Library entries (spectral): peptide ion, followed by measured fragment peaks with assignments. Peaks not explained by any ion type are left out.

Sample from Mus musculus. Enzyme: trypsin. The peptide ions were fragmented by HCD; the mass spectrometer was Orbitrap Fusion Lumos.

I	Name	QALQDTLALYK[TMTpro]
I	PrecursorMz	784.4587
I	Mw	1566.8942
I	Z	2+
101.071 (I=98) [a_1]
136.076 (I=54) [imm. Y]
172.108 (I=139) [a_2]
182.093 (I=122) [b_2-H2O]
183.076 (I=68) [b_2-NH3]
200.103 (I=260) [b_2]
215.139 (I=41) [int. TL]
217.081 (I=40) [int. DT]
242.150 (I=196) [int. LQ]
244.093 (I=159) [int. QD]
295.177 (I=95) [b_3-H2O]
296.161 (I=193) [b_3-NH3]
305.214 (I=120) [intact tag]
312.156 (I=62) [int. DTL-H2O]
313.187 (I=372) [b_3]
327.129 (I=151) [int. QDT-H2O]
330.166 (I=53) [int. DTL]
345.141 (I=109) [int. QDT]
357.176 (I=100) [int. LQD]
401.203 (I=62) [int. DTLA]
423.235 (I=123) [b_4-H2O]
424.218 (I=91) [b_4-NH3]
451.320 (I=997) [y_1]
458.225 (I=47) [int. LQDT]
538.262 (I=134) [b_5-H2O]
614.384 (I=999) [y_2]
639.308 (I=82) [b_6-H2O]
640.296 (I=159) [b_6-NH3]
727.468 (I=774) [y_3]
752.393 (I=41) [b_7-H2O]
775.445 (I=64) [precursor-H2O++]
798.505 (I=859) [y_4]
823.430 (I=69) [b_8-H2O]
911.590 (I=255) [y_5]
1012.635 (I=189) [y_6]
1127.664 (I=175) [y_7]
1255.724 (I=81) [y_8]
Estimated confidence: very strong, 99%

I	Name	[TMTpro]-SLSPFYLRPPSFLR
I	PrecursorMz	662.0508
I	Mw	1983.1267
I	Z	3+
120.081 (I=66) [imm. F]
136.076 (I=358) [imm. Y]
158.092 (I=90) [y_1-NH3]
175.119 (I=744) [y_1]
217.134 (I=66) [int. PF-CO]
245.129 (I=66) [int. PF]
358.708 (I=103) [y_6++]
392.247 (I=127) [b_1]
505.331 (I=204) [b_2]
574.353 (I=154) [b_3-H2O]
592.364 (I=416) [b_3]
619.357 (I=91) [y_5]
634.870 (I=216) [b_8++]
656.049 (I=59) [precursor-H2O+++]
656.379 (I=128) [precursor-NH3+++]
696.894 (I=122) [y_11++]
699.383 (I=129) [y_6-NH3]
716.410 (I=999) [y_6]
740.409 (I=93) [y_12++]
775.440 (I=119) [b_11++]
796.953 (I=83) [y_13++]
836.484 (I=307) [b_5]
840.468 (I=66) [b_12-NH3++]
848.973 (I=237) [b_12++]
855.486 (I=204) [y_7-NH3]
968.569 (I=174) [y_8-NH3]
999.548 (I=112) [b_6]
1131.633 (I=179) [y_9-NH3]
1375.752 (I=275) [y_11-NH3]
1392.781 (I=60) [y_11]
1462.785 (I=105) [y_12-NH3]
Estimated confidence: very strong, 99%

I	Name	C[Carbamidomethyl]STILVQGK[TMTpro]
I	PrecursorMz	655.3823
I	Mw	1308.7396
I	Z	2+
187.144 (I=80) [int. TI-CO]
215.139 (I=84) [int. TI]
220.075 (I=72) [a_2]
227.176 (I=60) [int. IL]
230.060 (I=95) [b_2-H2O]
248.070 (I=266) [b_2]
284.160 (I=106) [int. STI-H2O]
302.171 (I=49) [int. STI]
305.215 (I=77) [intact tag]
310.213 (I=50) [int. TIL-H2O]
321.124 (I=43) [a_3]
328.223 (I=69) [int. TIL]
331.107 (I=841) [b_3-H2O]
349.118 (I=431) [b_3]
415.254 (I=59) [int. STIL]
434.207 (I=146) [a_4]
444.191 (I=400) [b_4-H2O]
451.320 (I=244) [y_1]
462.202 (I=161) [b_4]
508.342 (I=999) [y_2]
547.290 (I=72) [a_5]
557.275 (I=68) [b_5-H2O]
575.285 (I=59) [b_5]
618.391 (I=146) [y_3-H2O]
619.375 (I=383) [y_3-NH3]
636.401 (I=859) [y_3]
735.469 (I=789) [y_4]
848.553 (I=509) [y_5]
961.635 (I=51) [y_6]
Estimated confidence: strong, 90%

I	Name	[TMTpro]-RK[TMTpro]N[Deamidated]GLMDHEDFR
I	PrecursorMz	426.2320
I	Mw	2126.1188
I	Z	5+
102.055 (I=53) [imm. E]
104.053 (I=50) [imm. M]
110.071 (I=682) [imm. H]
112.087 (I=35) [imm. R-NH3]
120.081 (I=120) [imm. F]
158.093 (I=75) [y_1-NH3]
175.119 (I=192) [y_1]
225.098 (I=31) [int. DH-CO]
235.108 (I=56) [y_5+++]
245.077 (I=20) [int. ED]
253.094 (I=39) [int. DH]
267.109 (I=24) [int. HE]
305.161 (I=92) [y_2-NH3]
305.215 (I=60) [intact tag]
322.188 (I=999) [y_2]
336.887 (I=114) [b_3+++]
352.162 (I=73) [y_5++]
355.894 (I=39) [b_4+++]
364.126 (I=28) [int. DHE-H2O]
382.136 (I=40) [int. DHE]
393.589 (I=19) [b_5+++]
420.188 (I=20) [y_3-NH3]
437.215 (I=151) [y_3]
437.265 (I=19) [b_6+++]
475.612 (I=194) [b_7+++]
496.314 (I=23) [b_3-NH3++]
497.163 (I=19) [int. DHED]
524.824 (I=52) [b_4-NH3++]
548.247 (I=53) [y_4-H2O]
566.258 (I=186) [y_4]
581.366 (I=22) [b_5-NH3++]
703.318 (I=89) [y_5]
818.344 (I=49) [y_6]
949.385 (I=27) [y_7]
Estimated confidence: strong, 90%

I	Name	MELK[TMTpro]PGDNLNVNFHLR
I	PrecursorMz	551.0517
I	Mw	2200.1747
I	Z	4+
102.055 (I=79) [imm. E]
104.053 (I=201) [imm. M]
155.082 (I=67) [int. PG]
175.119 (I=167) [y_1]
228.135 (I=39) [int. NL]
233.096 (I=537) [a_2]
261.091 (I=999) [b_2]
270.109 (I=151) [int. PGD]
288.203 (I=127) [y_2]
305.215 (I=666) [intact tag]
374.175 (I=115) [b_3]
384.152 (I=191) [int. PGDN]
403.744 (I=52) [b_4++]
425.263 (I=197) [y_3]
497.236 (I=123) [int. PGDNL]
546.394 (I=223) [int. LK[TMTpro]]
555.309 (I=53) [y_4-NH3]
572.331 (I=194) [y_4]
611.278 (I=71) [int. PGDNLN]
641.320 (I=39) [y_11-NH3++]
649.836 (I=54) [y_11++]
669.347 (I=78) [y_5-NH3]
675.437 (I=192) [int. ELK[TMTpro]]
686.374 (I=494) [y_5]
689.849 (I=148) [y_12-NH3++]
698.361 (I=340) [y_12++]
785.443 (I=290) [y_6]
806.478 (I=109) [b_4]
882.462 (I=92) [y_7-NH3]
899.486 (I=571) [y_7]
1012.571 (I=147) [y_8]
1126.615 (I=90) [y_9]
1241.637 (I=56) [y_10]
1298.661 (I=146) [y_11]
Estimated confidence: very strong, 99%

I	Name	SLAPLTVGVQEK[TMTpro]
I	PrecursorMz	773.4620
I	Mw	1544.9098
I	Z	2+
169.097 (I=46) [int. AP]
173.129 (I=198) [a_2]
183.149 (I=245) [int. PL-CO]
201.123 (I=262) [b_2]
211.144 (I=225) [int. PL]
215.139 (I=51) [int. LT]
258.145 (I=55) [int. TVG]
272.161 (I=71) [b_3]
282.182 (I=61) [int. LAP]
294.181 (I=472) [int. PLT-H2O]
305.215 (I=79) [intact tag]
312.192 (I=338) [int. PLT]
351.203 (I=49) [b_4-H2O]
369.214 (I=62) [b_4]
383.230 (I=59) [int. APLT]
411.260 (I=72) [int. PLTV]
451.320 (I=414) [y_1]
464.287 (I=41) [b_5-H2O]
468.280 (I=58) [int. PLTVG]
482.297 (I=47) [b_5]
562.351 (I=43) [y_2-H2O]
565.335 (I=48) [b_6-H2O]
580.363 (I=389) [y_2]
628.883 (I=54) [y_9-H2O++]
637.889 (I=63) [y_9++]
690.412 (I=75) [y_3-H2O]
691.396 (I=194) [y_3-NH3]
708.422 (I=515) [y_3]
807.491 (I=186) [y_4]
847.484 (I=63) [y_5-NH3]
864.512 (I=999) [y_5]
963.581 (I=329) [y_6]
1064.628 (I=230) [y_7]
1177.708 (I=52) [y_8]
1274.761 (I=84) [y_9]
Estimated confidence: very strong, 99%